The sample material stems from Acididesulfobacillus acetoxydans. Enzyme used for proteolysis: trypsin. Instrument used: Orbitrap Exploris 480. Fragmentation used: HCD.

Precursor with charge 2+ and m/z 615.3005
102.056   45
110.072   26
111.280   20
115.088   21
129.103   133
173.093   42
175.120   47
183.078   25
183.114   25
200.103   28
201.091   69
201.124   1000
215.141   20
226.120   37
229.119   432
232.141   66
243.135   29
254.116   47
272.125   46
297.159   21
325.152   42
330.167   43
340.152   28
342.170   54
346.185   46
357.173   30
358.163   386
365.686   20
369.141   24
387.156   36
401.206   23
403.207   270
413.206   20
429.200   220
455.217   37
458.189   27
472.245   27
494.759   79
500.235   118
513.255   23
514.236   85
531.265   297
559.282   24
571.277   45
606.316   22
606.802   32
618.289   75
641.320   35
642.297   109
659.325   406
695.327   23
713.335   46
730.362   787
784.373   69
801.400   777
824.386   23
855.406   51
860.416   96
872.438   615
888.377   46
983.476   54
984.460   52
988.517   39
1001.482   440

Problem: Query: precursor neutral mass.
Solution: 1228.586 Da, calculated as (m/z − 1.00728) × 2.

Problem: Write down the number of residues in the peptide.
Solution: The peptide has 12 residues.

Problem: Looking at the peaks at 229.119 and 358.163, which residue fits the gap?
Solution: Taking the difference yields 129.044, in agreement with glutamate (E), residue mass 129.043.

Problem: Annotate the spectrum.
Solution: 175.120 -> y1, 232.141 -> y2, 346.185 -> y3, 403.207 -> y4, 531.265 -> y5, 659.325 -> y6, 330.167 -> y6++, 730.362 -> y7, 365.686 -> y7++, 801.400 -> y8, 401.206 -> y8++, 872.438 -> y9, 1001.482 -> y10, 229.119 -> b2, 358.163 -> b3, 429.200 -> b4, 500.235 -> b5, 571.277 -> b6, 514.236 -> y5-NH3, 642.297 -> y6-NH3, 713.335 -> y7-NH3, 357.173 -> y7-NH3++, 784.373 -> y8-NH3, 855.406 -> y9-NH3, 983.476 -> y10-H2O, 984.460 -> y10-NH3, 340.152 -> b3-H2O, 201.124 -> a2, 472.245 -> a5, 200.103 -> int(AQ), 215.141 -> int(IE-CO), 243.135 -> int(IE), 254.116 -> int(EAA-H2O), 272.125 -> int(EAA), 102.056 -> immonium E

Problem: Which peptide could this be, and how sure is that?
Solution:
1) DIEAAAQQGNGR (0.99)

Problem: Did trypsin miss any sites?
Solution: Missed cleavages: none.

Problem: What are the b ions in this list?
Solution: b2, b3, b4, b5 and b6.

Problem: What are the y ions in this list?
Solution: y1, y2, y3, y4, y5, y6, y7, y8, y9 and y10.

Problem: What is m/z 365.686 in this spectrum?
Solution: m/z 365.686: y7++, the last 7 residues (AQQGNGR), charge 2+.